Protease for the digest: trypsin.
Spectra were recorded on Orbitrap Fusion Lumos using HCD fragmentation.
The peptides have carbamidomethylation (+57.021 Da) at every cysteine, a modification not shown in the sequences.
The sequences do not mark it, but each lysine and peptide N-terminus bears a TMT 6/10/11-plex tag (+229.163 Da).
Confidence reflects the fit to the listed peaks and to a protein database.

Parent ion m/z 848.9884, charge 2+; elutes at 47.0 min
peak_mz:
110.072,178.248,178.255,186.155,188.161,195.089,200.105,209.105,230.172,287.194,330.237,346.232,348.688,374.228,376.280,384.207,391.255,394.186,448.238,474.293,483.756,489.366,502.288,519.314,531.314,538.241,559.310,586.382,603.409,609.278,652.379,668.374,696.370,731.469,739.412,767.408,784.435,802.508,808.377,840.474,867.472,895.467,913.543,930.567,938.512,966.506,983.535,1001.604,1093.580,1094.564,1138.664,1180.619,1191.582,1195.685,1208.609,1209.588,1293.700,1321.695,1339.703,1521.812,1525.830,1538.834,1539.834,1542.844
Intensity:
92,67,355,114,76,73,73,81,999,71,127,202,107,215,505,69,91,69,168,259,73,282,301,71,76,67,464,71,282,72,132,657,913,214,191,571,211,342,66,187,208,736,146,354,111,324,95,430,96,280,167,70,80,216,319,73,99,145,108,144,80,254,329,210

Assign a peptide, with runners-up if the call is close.
GSQGHAQAQNLK - firm, 99%

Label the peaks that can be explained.
whole tag (230.172), b5 (696.370), b7 (895.467), a5 (668.374), b6 (767.408), y1 (376.280), b4 (559.310), y7 (1001.604), y6 (930.567), y5 (802.508), b8 (966.506), b10 (1208.609), b3 (502.288), y3 (603.409), y2 (489.366), b9 (1094.564), a3 (474.293), y9 (1195.685), b2 (374.228), y4 (731.469), a7 (867.472), a2 (346.232), a6 (739.412), p-NH3^2+ (840.474), b7^2+ (448.238), y8 (1138.664), y6-NH3 (913.543), b11 (1321.695), a8 (938.512), a11 (1293.700), imm H (110.072), internal HA (209.105), b10-NH3 (1191.582), a4 (531.314), b8^2+ (483.756), internal GH (195.089), internal AQ (200.105), y3-NH3 (586.382), b1 (287.194), a10 (1180.619), b6^2+ (384.207), internal QGHA (394.186)

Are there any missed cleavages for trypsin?
Count: 0.

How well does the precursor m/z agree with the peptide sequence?
The calculated m/z equals 848.9784; accordingly, the error equals +11.8 ppm.

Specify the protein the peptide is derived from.
Ketol-acid reductoisomerase (NADP(+)) (ilvC, B8FU98), residues 26 to 37.